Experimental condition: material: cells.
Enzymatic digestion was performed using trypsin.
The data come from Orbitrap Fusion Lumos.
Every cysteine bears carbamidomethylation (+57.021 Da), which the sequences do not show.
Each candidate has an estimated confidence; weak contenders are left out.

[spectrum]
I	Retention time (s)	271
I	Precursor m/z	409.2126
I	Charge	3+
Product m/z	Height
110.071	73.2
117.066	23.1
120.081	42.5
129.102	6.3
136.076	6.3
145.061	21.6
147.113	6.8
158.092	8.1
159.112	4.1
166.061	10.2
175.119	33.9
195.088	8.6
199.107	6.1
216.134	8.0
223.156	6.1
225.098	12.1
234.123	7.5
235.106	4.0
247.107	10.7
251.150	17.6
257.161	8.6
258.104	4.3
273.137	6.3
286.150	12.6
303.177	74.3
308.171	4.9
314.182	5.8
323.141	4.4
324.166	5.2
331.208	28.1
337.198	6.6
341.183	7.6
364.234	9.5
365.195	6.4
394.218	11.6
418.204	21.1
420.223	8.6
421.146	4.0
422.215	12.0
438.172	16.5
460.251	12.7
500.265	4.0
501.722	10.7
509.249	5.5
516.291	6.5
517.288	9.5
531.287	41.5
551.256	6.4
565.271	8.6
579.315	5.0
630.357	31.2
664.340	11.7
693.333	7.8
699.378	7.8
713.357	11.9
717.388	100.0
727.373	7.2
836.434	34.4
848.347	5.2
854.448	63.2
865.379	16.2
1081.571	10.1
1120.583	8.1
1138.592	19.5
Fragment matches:
  110.071 immonium H
  117.066 a2
  145.061 b2
  158.092 y1-NH3
  175.119 y1
  223.156 internal-LH-CO
  225.098 internal-HS
  251.150 internal-LH
  257.161 y2-NH3
  308.171 internal-GLH
  314.182 y3-NH3
  324.166 internal-HSV
  331.208 y3
  365.195 internal-GGLH
  460.251 y4
  509.249 b6
  531.287 y5
  630.357 y6
  699.378 y7-H2O
  717.388 y7
  836.434 y8-H2O
  854.448 y8
  1081.571 y11
  1120.583 y12-H2O
  1138.592 y12
Best candidate: SGGGLHSVAEGVR
Reliability: 0.99
Chemical formula: C50H84N18O18
Matched intensity: 58%
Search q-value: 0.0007